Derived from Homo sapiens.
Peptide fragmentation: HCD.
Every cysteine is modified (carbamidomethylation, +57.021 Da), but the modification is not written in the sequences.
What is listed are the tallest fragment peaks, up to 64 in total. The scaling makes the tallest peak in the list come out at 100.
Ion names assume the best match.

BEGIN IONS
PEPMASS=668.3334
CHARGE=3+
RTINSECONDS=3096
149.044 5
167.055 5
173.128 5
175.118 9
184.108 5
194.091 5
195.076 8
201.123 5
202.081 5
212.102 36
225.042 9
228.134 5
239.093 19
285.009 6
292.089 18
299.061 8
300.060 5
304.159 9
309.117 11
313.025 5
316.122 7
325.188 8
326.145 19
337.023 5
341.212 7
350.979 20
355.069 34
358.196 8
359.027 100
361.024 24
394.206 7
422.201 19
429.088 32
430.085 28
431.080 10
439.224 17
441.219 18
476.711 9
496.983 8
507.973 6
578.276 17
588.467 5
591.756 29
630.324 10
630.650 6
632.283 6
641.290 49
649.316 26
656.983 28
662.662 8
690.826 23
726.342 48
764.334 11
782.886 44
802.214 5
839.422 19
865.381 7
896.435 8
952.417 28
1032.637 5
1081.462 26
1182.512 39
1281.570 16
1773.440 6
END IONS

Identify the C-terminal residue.
The residue is arginine (R).

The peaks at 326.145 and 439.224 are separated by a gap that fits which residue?
Between the peaks lies a gap of 113.079, matching leucine or isoleucine (L/I), for which the residue mass is 113.084.

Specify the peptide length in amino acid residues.
The peptide is 18 residues long.

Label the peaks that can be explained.
173.13	int(VT-CO)
175.12	y1
184.11	a2
194.09	b2-H2O
195.08	b2-NH3
201.12	int(VT)
212.10	b2
228.13	int(NL)
304.16	y2
309.12	b3-NH3
326.15	b3
422.20	b4-NH3
439.22	b4
441.22	y3
476.71	y8++
578.28	y4
591.76	y10++
632.28	y5-NH3
641.29	y11++
649.32	y5
662.66	precursor-NH3+++
690.83	y12++
726.34	y13++
764.33	y6
782.89	y14++
839.42	y15++
865.38	y7
896.44	y16++
952.42	y8
1081.46	y9
1182.51	y10
1281.57	y11

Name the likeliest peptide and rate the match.
NPNLLAVVTESTDAHHER
ID confidence: confident